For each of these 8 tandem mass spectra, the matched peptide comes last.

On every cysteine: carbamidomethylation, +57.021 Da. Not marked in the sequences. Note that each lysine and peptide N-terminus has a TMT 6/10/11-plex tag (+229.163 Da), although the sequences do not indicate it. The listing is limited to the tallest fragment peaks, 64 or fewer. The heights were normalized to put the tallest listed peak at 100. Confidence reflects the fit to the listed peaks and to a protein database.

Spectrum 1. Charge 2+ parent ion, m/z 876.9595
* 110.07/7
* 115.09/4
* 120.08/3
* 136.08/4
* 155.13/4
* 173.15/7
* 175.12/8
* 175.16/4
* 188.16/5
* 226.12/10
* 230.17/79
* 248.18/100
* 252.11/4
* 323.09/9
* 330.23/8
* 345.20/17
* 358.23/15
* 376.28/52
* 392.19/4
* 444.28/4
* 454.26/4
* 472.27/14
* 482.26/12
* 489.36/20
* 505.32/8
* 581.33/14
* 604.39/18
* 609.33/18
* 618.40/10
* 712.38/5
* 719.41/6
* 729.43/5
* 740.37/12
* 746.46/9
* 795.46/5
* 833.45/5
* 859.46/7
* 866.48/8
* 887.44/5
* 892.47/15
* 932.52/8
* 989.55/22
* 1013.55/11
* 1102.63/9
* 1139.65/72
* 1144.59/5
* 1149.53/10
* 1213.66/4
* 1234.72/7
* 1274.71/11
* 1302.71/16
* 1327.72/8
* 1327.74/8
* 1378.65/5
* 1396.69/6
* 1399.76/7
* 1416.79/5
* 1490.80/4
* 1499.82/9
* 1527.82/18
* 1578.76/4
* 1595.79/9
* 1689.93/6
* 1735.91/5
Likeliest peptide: QNHMFFDVEK, probability 99%
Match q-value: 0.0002 | Protein match: Aconitate hydratase A (acnA, P63433) | Protein positions: 346-355
Fragment assignments: [(110.07, "immonium H"), (120.08, "immonium F"), (230.17, "whole tag"), (330.23, "a1"), (358.23, "b1"), (376.28, "y1"), (444.28, "a2"), (454.26, "b2-H2O"), (472.27, "b2"), (505.32, "y2"), (581.33, "a3"), (604.39, "y3"), (609.33, "b3"), (712.38, "a4"), (719.41, "y4"), (740.37, "b4"), (866.48, "y5"), (887.44, "b5"), (1013.55, "y6"), (1144.59, "y7"), (1149.53, "b7"), (1378.65, "y9-NH3")]

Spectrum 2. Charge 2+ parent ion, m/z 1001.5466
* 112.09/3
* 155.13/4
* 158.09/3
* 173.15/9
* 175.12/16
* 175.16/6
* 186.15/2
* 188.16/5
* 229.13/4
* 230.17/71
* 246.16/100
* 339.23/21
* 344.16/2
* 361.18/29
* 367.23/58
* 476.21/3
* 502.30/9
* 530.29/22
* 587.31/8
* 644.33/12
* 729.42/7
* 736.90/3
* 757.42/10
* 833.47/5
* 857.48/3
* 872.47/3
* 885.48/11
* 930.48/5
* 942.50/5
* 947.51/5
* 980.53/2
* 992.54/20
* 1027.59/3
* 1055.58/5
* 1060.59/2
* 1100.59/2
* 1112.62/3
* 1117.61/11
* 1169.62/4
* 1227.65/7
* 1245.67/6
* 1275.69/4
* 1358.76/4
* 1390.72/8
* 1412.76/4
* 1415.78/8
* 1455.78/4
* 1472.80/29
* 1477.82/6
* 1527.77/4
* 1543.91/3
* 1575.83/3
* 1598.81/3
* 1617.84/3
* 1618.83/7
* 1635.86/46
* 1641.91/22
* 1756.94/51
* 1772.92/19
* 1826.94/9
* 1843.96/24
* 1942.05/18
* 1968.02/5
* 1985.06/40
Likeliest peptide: HYGGLQGLNKDDAR, probability 99%
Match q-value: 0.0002 | Protein match: 2,3-bisphosphoglycerate-dependent phosphoglycerate mutase (gpmA, P65708) | Protein positions: 89-102
Fragment assignments: [(112.09, "immonium R-NH3"), (158.09, "y1-NH3"), (175.12, "y1"), (229.13, "y2-NH3"), (230.17, "whole tag"), (246.16, "y2"), (339.23, "a1"), (344.16, "y3-NH3"), (361.18, "y3"), (367.23, "b1"), (476.21, "y4"), (502.30, "a2"), (530.29, "b2"), (587.31, "b3"), (644.33, "b4"), (729.42, "a5"), (736.90, "y12++"), (757.42, "b5"), (833.47, "y5"), (857.48, "a6"), (885.48, "b6"), (930.48, "y6-NH3"), (942.50, "b7"), (947.51, "y6"), (992.54, "precursor-H2O++"), (1027.59, "a8"), (1055.58, "b8"), (1060.59, "y7"), (1100.59, "y8-NH3"), (1117.61, "y8"), (1169.62, "b9"), (1227.65, "y9-H2O"), (1245.67, "y9"), (1358.76, "y10"), (1415.78, "y11"), (1455.78, "y12-NH3"), (1472.80, "y12"), (1617.84, "y13-H2O"), (1618.83, "y13-NH3"), (1635.86, "y13"), (1641.91, "b11"), (1756.94, "b12")]

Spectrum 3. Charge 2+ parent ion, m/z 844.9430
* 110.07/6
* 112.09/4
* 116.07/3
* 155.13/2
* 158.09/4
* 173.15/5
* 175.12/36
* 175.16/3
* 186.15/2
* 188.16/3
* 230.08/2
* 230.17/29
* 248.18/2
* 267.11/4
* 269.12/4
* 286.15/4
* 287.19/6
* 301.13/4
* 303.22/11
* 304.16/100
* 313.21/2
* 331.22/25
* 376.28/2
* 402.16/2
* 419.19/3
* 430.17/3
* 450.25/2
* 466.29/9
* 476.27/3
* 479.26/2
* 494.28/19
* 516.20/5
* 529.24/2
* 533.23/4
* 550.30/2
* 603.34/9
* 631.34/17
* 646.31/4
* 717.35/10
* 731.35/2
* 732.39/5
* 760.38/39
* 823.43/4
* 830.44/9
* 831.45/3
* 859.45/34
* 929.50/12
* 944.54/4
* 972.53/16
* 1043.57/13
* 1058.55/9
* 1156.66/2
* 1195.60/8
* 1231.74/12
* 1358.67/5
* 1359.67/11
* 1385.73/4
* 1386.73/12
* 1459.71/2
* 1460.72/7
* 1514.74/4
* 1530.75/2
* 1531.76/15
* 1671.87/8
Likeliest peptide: TYHEVIAINDER, probability 99%
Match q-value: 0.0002 | Protein match: Coenzyme A disulfide reductase (cdr, Q99VC0) | Protein positions: 77-88
Fragment assignments: [(110.07, "immonium H"), (112.09, "immonium R-NH3"), (158.09, "y1-NH3"), (175.12, "y1"), (230.08, "int. ND"), (230.17, "whole tag"), (267.11, "int. HE"), (286.15, "y2-H2O"), (301.13, "int. YH"), (303.22, "a1"), (304.16, "y2"), (331.22, "b1"), (402.16, "y3-NH3"), (419.19, "y3"), (430.17, "int. YHE"), (466.29, "a2"), (476.27, "b2-H2O"), (479.26, "int. HEVI"), (494.28, "b2"), (516.20, "y4-NH3"), (529.24, "int. YHEV"), (533.23, "y4"), (603.34, "a3"), (631.34, "b3"), (646.31, "y5"), (717.35, "y6"), (732.39, "a4"), (760.38, "b4"), (830.44, "y7"), (831.45, "a5"), (859.45, "b5"), (929.50, "y8"), (944.54, "a6"), (972.53, "b6"), (1043.57, "b7"), (1058.55, "y9"), (1156.66, "b8"), (1195.60, "y10"), (1358.67, "y11"), (1385.73, "b10")]

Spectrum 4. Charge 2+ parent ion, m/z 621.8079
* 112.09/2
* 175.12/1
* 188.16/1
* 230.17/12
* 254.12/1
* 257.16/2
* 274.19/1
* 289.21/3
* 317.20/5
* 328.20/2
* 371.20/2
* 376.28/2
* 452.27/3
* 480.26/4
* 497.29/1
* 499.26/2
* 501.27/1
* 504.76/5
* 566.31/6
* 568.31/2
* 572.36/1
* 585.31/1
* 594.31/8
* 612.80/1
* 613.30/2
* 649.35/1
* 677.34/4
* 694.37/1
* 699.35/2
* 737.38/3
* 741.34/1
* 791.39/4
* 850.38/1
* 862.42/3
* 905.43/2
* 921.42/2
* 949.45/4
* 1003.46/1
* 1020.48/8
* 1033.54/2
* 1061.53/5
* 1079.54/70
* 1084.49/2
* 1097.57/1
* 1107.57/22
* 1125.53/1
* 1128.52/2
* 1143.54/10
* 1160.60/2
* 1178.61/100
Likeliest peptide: SYNM[Oxidation]NNRV, probability 90%
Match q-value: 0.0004
Fragment assignments: [(112.09, "immonium R-NH3"), (230.17, "whole tag"), (257.16, "y2-NH3"), (274.19, "y2"), (289.21, "a1"), (317.20, "b1"), (371.20, "y3-NH3"), (452.27, "a2"), (480.26, "b2"), (566.31, "a3"), (585.31, "y5-CH4SO"), (594.31, "b3"), (612.80, "precursor-H2O++"), (677.34, "b4-CH4SO"), (699.35, "y6-CH4SO"), (741.34, "b4"), (791.39, "b5-CH4SO"), (862.42, "y7-CH4SO"), (905.43, "b6-CH4SO"), (1061.53, "b7-CH4SO"), (1125.53, "b7")]

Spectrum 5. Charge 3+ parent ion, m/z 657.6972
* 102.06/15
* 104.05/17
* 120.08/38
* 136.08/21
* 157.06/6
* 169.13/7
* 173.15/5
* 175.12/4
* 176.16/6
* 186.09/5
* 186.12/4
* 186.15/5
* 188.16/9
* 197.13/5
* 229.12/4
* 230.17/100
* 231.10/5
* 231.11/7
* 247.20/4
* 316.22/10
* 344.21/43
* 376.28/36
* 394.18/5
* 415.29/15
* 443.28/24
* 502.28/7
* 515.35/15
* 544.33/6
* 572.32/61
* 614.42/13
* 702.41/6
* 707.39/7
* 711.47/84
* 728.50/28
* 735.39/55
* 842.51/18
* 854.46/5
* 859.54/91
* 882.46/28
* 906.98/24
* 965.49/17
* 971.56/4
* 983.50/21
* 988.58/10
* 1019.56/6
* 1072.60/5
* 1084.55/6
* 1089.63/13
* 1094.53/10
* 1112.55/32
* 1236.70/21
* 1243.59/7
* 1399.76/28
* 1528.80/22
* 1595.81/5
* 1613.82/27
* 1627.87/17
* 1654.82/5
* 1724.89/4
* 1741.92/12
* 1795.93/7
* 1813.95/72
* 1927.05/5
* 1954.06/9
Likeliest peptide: NVEYFTEMPVRK, probability 99%
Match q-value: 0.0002
Fragment assignments: [(102.06, "immonium E"), (104.05, "immonium M"), (120.08, "immonium F"), (136.08, "immonium Y"), (169.13, "int. PV-CO"), (197.13, "int. PV"), (229.12, "int. VE"), (230.17, "whole tag"), (231.10, "int. TE"), (316.22, "a1"), (344.21, "b1"), (376.28, "y1"), (415.29, "a2"), (443.28, "b2"), (515.35, "y2-NH3"), (544.33, "a3"), (572.32, "b3"), (614.42, "y3-NH3"), (707.39, "a4"), (711.47, "y4-NH3"), (728.50, "y4"), (735.39, "b4"), (842.51, "y5-NH3"), (854.46, "a5"), (859.54, "y5"), (882.46, "b5"), (965.49, "b6-H2O"), (971.56, "y6-NH3"), (983.50, "b6"), (988.58, "y6"), (1072.60, "y7-NH3"), (1084.55, "a7"), (1089.63, "y7"), (1094.53, "b7-H2O"), (1112.55, "b7"), (1236.70, "y8"), (1243.59, "b8"), (1399.76, "y9"), (1528.80, "y10"), (1595.81, "b11"), (1627.87, "y11")]

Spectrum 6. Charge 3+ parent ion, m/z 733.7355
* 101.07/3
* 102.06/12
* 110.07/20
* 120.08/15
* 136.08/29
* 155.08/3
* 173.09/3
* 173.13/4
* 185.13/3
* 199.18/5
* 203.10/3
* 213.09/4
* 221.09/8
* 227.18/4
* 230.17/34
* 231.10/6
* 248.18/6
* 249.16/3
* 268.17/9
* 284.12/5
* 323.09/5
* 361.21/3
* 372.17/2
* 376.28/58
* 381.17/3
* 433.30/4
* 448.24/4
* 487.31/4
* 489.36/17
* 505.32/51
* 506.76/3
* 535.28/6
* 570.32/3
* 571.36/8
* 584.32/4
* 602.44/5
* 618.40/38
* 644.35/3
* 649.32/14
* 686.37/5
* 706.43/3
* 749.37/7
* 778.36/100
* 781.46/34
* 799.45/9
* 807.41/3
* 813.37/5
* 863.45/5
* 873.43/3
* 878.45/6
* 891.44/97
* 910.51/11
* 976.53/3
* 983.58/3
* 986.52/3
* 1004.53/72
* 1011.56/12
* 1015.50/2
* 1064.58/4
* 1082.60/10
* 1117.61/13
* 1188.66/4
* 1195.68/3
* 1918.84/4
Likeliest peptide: MSSNELLLATEYLEK, probability 99%
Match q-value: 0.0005
Fragment assignments: [(102.06, "immonium E"), (136.08, "immonium Y"), (155.08, "int. AT-H2O"), (173.09, "int. AT"), (185.13, "int. LA"), (199.18, "int. LL-CO"), (203.10, "int. TE-CO"), (213.09, "int. TE-H2O"), (227.18, "int. LL"), (230.17, "whole tag"), (231.10, "int. TE"), (361.21, "b1"), (376.28, "y1"), (448.24, "b2"), (487.31, "y2-H2O"), (505.32, "y2"), (535.28, "b3"), (618.40, "y3"), (649.32, "b4"), (778.36, "b5"), (781.46, "y4"), (863.45, "a6"), (873.43, "b6-H2O"), (891.44, "b6"), (910.51, "y5"), (976.53, "a7"), (986.52, "b7-H2O"), (1004.53, "b7"), (1011.56, "y6"), (1064.58, "y7-H2O"), (1082.60, "y7"), (1117.61, "b8"), (1188.66, "b9"), (1195.68, "y8")]

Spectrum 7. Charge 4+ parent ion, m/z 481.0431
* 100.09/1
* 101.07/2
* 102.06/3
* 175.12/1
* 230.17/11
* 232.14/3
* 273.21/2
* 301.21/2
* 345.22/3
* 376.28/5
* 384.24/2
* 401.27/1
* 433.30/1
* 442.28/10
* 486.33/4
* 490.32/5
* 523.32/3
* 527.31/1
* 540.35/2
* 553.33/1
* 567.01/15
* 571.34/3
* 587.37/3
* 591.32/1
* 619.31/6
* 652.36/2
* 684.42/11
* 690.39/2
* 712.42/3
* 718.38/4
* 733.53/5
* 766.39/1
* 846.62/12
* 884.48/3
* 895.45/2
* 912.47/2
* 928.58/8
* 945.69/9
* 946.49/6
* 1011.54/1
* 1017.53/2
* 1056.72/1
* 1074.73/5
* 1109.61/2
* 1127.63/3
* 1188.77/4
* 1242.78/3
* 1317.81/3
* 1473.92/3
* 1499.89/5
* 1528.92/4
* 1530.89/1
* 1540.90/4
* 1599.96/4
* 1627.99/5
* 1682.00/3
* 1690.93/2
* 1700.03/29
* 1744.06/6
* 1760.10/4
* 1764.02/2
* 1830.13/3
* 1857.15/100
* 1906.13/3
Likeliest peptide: AM[Oxidation]RENEVIKK, probability 90%
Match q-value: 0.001
Fragment assignments: [(102.06, "immonium E"), (230.17, "whole tag"), (273.21, "a1"), (301.21, "b1"), (376.28, "y1"), (384.24, "b2-CH4SO"), (540.35, "b3-CH4SO"), (733.53, "y2"), (846.62, "y3"), (912.47, "b6-CH4SO"), (945.69, "y4"), (1011.54, "b7-CH4SO"), (1056.72, "y5-H2O"), (1074.73, "y5"), (1188.77, "y6"), (1317.81, "y7"), (1473.92, "y8")]

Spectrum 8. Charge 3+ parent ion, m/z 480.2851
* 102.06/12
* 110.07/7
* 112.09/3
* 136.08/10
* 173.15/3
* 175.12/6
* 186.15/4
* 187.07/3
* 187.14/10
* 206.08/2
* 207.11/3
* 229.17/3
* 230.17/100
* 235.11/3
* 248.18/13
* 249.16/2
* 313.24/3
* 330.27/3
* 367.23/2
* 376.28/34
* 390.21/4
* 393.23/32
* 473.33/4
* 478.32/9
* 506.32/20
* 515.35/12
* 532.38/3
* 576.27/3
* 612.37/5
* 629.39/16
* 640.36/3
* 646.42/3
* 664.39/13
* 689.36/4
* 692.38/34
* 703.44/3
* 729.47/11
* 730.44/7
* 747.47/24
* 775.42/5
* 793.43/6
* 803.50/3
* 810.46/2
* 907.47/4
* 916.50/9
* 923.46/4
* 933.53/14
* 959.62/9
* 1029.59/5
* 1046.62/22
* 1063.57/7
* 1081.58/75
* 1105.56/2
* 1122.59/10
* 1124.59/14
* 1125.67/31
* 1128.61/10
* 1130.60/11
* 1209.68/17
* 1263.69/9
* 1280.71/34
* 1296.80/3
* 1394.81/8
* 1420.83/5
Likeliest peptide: YIGETNRK, probability 99%
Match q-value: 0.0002
Fragment assignments: [(102.06, "immonium E"), (112.09, "immonium R-NH3"), (136.08, "immonium Y"), (230.17, "whole tag"), (376.28, "y1"), (393.23, "b1"), (478.32, "a2"), (506.32, "b2"), (515.35, "y2-NH3"), (532.38, "y2"), (629.39, "y3-NH3"), (646.42, "y3"), (664.39, "a4"), (692.38, "b4"), (730.44, "y4-NH3"), (747.47, "y4"), (775.42, "b5-H2O"), (793.43, "b5"), (907.47, "b6"), (916.50, "y6-NH3"), (933.53, "y6"), (1029.59, "y7-NH3"), (1046.62, "y7"), (1063.57, "b7")]

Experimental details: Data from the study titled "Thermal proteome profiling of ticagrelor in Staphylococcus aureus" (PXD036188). Species of origin: Staphylococcus aureus. Cells or lysate treated with ticagrelor doses, heated across a temperature range; soluble protein collected, processed by modified SP3, trypsin-digested, TMT-labelled, analysed by shotgun LC-MS/MS on a Q Exactive Orbitrap. The protease used was trypsin. Measurements were performed with Q Exactive as the instrument.